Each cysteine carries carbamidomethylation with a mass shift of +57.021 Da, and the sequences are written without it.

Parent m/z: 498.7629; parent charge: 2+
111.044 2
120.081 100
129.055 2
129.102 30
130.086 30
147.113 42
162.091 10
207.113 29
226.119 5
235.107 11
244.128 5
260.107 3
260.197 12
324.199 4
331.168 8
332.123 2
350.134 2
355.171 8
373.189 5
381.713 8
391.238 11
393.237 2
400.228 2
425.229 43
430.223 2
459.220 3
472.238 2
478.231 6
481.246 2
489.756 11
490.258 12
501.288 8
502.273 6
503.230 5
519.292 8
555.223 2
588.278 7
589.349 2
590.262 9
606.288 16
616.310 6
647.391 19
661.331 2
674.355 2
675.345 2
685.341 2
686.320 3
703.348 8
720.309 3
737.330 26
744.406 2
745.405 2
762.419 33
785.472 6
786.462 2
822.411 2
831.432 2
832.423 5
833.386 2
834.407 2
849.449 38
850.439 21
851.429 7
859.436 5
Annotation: 147.113 [y1]; 260.197 [y2]; 391.238 [y3]; 519.292 [y4]; 647.391 [y5]; 324.199 [y5(2+)]; 762.419 [y6]; 381.713 [y6(2+)]; 849.449 [y7]; 425.229 [y7(2+)]; 235.107 [b2]; 350.134 [b3]; 478.231 [b4]; 606.288 [b5]; 737.330 [b6]; 129.102 [y1-18]; 130.086 [y1-17]; 501.288 [y4-18]; 502.273 [y4-17]; 744.406 [y6-18]; 831.432 [y7-18]; 832.423 [y7-17]; 332.123 [b3-18]; 588.278 [b5-18]; 720.309 [b6-17]; 833.386 [b7-17]; 207.113 [a2]; 489.756 [parent-18(2+)]; 244.128 [int(DK)]; 260.107 [int(QM)]; 373.189 [int(QMI)]; 459.220 [int(SDKQ)]; 503.230 [int(DKQM)]; 120.081 [F immonium]; 490.258 [parent-18(2+) iso1]
Sequences that fit:
1) FSDKQMIK - very strong
PTMs: none | Chemical formula: C44H73N11O13S | Matched intensity: 81% | Bonds covered: 7 of 7 | Neutral mass: 995.511 Da

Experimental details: Sample from Homo sapiens. Fragment ions were generated by HCD.